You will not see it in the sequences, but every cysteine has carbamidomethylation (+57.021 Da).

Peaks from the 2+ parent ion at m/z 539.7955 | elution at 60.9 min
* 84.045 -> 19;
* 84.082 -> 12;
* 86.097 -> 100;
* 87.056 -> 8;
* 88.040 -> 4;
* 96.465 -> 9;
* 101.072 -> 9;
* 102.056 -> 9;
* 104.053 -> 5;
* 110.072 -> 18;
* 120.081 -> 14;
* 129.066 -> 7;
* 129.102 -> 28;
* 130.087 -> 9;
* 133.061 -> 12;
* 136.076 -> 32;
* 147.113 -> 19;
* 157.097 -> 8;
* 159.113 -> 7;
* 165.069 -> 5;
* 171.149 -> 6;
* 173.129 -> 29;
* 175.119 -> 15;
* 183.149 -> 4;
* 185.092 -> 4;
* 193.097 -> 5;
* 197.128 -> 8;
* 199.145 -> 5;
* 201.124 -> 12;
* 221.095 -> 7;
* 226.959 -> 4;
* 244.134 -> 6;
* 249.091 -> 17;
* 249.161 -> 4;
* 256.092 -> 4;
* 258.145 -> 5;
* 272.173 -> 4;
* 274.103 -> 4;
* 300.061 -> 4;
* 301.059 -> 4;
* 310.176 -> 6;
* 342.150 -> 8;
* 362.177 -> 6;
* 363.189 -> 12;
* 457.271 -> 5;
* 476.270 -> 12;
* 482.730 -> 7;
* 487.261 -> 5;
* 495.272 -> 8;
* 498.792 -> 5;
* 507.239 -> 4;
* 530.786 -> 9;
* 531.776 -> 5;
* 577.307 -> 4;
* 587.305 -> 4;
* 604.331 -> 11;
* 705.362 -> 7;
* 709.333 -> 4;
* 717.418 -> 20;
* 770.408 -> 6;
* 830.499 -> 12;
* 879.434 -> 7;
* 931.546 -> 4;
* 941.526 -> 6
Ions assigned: {"147.113": "y1", "363.189": "y3", "476.270": "y4", "604.331": "y5", "717.418": "y6", "830.499": "y7", "931.546": "y8", "249.091": "b2", "362.177": "b3", "129.102": "y1-H2O", "130.087": "y1-NH3", "258.145": "y2-H2O", "587.305": "y5-NH3", "457.271": "y8-H2O++", "185.092": "b2-CH4SO", "221.095": "a2", "530.786": "precursor-H2O++", "84.045": "immonium E-H2O", "84.082": "immonium K-NH3", "86.097": "immonium L/I", "101.072": "immonium Q", "102.056": "immonium E", "104.053": "immonium M"}
Candidate: M(+15.99)TLLQISEK
Confidence: 99%
Other possibilities: none
Modifications: oxidation on M1
Precursor error: +2.3 ppm
Share of listed intensity explained: 51%
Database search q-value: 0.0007
From protein: Vinculin (WBGene00276993, A0A2A6BYP4)
Taxon: Pristionchus pacificus

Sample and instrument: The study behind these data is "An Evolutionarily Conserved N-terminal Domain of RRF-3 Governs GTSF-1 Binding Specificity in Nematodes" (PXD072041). The study covers Caenorhabditis briggsae and Pristionchus pacificus. Experimental condition: material: whole animals (gravid adults); genotype: wild type; treatment: IgG control (rabbit IgG); time: adult; extract: immunoprecipitation. Proteins were subjected to digestion with trypsin. These are HCD spectra acquired on Q Exactive Plus.